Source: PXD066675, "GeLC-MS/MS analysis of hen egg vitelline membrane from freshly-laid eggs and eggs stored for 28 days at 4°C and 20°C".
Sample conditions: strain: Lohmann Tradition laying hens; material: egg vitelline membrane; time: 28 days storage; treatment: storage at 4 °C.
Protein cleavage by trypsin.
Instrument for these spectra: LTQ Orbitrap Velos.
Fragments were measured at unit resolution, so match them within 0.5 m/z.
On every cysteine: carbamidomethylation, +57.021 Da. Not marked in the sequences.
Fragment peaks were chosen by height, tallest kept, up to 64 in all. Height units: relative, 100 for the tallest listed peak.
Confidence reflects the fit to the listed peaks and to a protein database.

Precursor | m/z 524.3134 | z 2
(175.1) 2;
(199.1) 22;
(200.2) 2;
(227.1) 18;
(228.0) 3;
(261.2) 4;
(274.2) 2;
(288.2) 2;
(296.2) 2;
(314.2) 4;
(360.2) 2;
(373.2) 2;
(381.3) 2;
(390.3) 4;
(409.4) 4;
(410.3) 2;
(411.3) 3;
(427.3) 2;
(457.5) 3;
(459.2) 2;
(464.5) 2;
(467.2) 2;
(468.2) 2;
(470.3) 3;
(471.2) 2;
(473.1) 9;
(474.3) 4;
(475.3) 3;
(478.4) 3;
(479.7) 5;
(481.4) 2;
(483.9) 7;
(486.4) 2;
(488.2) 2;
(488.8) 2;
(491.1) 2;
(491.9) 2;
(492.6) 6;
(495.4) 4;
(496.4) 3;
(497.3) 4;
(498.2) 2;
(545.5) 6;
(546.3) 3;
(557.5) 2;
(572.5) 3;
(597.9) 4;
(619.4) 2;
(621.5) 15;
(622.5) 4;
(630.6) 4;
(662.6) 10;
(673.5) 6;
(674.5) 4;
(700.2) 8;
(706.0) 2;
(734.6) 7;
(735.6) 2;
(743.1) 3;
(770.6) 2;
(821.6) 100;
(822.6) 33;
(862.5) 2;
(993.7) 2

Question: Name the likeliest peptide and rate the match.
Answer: LISINFVNK - 0.98

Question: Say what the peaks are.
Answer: a2 199.1, b2 227.1, y2 261.2, b3 314.2, y3 360.2, b4-H2O 409.4, y7^2 411.3, y5 621.5, y5 iso1 622.5, y6 734.6, y6 iso1 735.6, y7 821.6, y7 iso1 822.6

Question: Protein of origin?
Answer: Slit homolog 2 protein (SLIT2, A0A8V0Y6V4), residues 1163 to 1171 (other genes whose proteins hold it: 2).

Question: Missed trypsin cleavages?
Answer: Missed sites: 0.